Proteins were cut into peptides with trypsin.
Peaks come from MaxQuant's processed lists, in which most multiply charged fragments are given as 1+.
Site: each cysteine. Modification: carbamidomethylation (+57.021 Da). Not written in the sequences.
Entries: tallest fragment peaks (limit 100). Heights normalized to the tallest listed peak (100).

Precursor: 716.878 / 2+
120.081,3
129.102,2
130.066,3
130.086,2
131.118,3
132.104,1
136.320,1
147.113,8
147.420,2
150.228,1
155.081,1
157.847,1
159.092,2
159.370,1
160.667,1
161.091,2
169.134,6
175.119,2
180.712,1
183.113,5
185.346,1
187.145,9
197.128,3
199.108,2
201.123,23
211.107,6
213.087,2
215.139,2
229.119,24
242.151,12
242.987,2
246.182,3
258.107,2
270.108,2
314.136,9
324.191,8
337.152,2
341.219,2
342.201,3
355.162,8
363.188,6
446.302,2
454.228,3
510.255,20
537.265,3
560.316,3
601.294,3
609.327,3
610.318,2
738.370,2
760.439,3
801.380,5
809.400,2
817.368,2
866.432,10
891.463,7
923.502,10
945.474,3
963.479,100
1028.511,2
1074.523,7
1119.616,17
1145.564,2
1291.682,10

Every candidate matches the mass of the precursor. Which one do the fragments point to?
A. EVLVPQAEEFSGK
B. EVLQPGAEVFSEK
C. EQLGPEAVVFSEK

Answer: B (EVLQPGAEVFSEK).

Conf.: 0.90
Labelled peaks:
| m/z | ion |
|---|---|
| 120.081 | imm F |
| 129.102 | y1-H2O |
| 130.086 | y1-NH3 |
| 147.113 | y1 |
| 155.081 | int(PG) |
| 201.123 | a2 |
| 211.107 | b2-H2O |
| 229.119 | b2 |
| 242.151 | int(LQ) |
| 258.107 | int(GAE) |
| 324.191 | b3-H2O |
| 341.219 | int(VLQ) |
| 342.201 | b3 |
| 355.162 | int(PGAE) |
| 363.188 | y3 |
| 454.228 | int(PGAEV) |
| 510.255 | y4 |
| 537.265 | y10-H2O(2+) |
| 609.327 | y5 |
| 738.370 | y6 |
| 809.400 | y7 |
| 866.432 | y8 |
| 923.502 | b9 |
| 945.474 | y9-H2O |
| 963.479 | y9 |
| 1074.523 | y10-NH3 |